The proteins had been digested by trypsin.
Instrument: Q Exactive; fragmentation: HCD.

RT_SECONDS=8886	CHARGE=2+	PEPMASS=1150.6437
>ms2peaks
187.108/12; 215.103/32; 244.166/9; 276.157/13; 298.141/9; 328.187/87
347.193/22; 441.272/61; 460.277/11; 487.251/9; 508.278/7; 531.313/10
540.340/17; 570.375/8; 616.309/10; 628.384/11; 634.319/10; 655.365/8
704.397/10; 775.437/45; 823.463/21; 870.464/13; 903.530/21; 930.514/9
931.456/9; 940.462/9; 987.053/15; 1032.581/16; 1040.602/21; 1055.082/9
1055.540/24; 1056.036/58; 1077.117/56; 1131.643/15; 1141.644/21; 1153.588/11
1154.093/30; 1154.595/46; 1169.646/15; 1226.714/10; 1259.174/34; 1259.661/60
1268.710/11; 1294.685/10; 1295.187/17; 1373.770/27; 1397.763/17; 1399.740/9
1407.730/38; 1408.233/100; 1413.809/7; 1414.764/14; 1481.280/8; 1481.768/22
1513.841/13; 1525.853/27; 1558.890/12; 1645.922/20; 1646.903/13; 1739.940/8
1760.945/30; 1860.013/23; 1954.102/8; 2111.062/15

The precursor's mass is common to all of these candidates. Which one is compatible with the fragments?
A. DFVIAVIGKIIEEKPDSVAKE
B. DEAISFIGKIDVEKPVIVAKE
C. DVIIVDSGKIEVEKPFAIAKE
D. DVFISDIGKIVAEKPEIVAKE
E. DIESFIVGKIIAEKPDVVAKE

Select C (DVIIVDSGKIEVEKPFAIAKE).

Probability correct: 0.99
Peak identities:
187.108: a2
215.103: b2
276.157: y2
328.187: b3
347.193: y3
441.272: b4
460.277: y4
531.313: y5
540.340: b5
628.384: internal PFAIAK
655.365: b6
775.437: y7
823.463: y15++
903.530: y8
930.514: y17++
987.053: y18++
1032.581: y9
1040.602: b10
1077.117: b20++
1131.643: y10
1141.644: precursor-H2O++
1169.646: b11
1268.710: b12
1373.770: y12
1397.763: b13
1525.853: b14
1558.890: y14
1645.922: y15
1760.945: y16
1860.013: y17
1954.102: b18
Probably mixed in: VTGTQFPEAPLPVPC(cam)NPNDVSHGYVTVKPGIR/3 at m/z 1149.59, with b5 487.251, y5 570.375, b6 634.319, b9 931.456